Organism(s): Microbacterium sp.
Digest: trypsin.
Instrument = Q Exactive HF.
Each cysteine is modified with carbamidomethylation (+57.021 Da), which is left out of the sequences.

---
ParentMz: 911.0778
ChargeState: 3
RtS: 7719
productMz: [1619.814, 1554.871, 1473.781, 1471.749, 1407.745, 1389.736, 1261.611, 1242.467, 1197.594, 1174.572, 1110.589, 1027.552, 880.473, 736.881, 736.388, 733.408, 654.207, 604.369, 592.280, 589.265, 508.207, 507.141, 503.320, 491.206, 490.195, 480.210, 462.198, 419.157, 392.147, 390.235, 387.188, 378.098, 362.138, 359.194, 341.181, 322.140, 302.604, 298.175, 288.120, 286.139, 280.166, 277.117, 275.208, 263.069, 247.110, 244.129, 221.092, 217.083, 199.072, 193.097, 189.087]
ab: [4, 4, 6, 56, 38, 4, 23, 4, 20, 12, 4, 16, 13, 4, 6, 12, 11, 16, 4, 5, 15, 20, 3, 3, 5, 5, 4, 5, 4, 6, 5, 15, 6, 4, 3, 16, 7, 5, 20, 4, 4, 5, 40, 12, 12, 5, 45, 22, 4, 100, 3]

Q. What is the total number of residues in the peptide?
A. 23 residues.

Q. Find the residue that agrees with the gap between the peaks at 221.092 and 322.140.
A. Subtraction gives 101.048, which matches the residue mass of threonine (T) (101.048).

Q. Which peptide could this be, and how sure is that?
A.
#1 GYTDAVM[+15.9949]DDEFPLSM[+15.9949]FFETLDKK	99%

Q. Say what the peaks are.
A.
189.087 internal TD-CO
193.097 a(2)
199.072 internal TD-H2O
217.083 internal TD
221.092 b(2)
244.129 internal DK
247.110 internal VM[+15.9949]
263.069 internal M[+15.9949]D
275.208 y(2)
277.117 internal EF
280.166 internal PLS-H2O
286.139 internal DAV
288.120 internal TDA
298.175 internal PLS
322.140 b(3)
362.138 internal VM[+15.9949]D
378.098 internal M[+15.9949]DD
387.188 internal TDAV
390.235 y(3)
392.147 internal DEF
419.157 b(4)-H2O
480.210 a(5)
490.195 b(5)-H2O
503.320 y(4)
507.141 internal M[+15.9949]DDE
508.207 b(5)
589.265 b(6)-H2O
592.280 internal PLSM[+15.9949]F
604.369 y(5)
733.408 y(6)
736.388 y(12)(2+)
880.473 y(7)
1027.552 y(8)
1110.589 y(9)-CH4SO
1174.572 y(9)
1242.467 b(11)-H2O
1261.611 y(10)
1407.745 y(12)-CH4SO
1471.749 y(12)

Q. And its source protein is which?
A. DUF6421 family protein (NMQ05_14960, A0ACD4B4T4, Microbacterium maritypicum), residues 441 to 463 (other genes whose proteins hold it: 3).

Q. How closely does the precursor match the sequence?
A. A theoretical m/z of 911.0766 puts the error at +1.3 ppm.

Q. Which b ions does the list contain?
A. b2, b3 and b5.

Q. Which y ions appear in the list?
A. y2, y3, y4, y5, y6, y7, y8, y9, y10 and y12.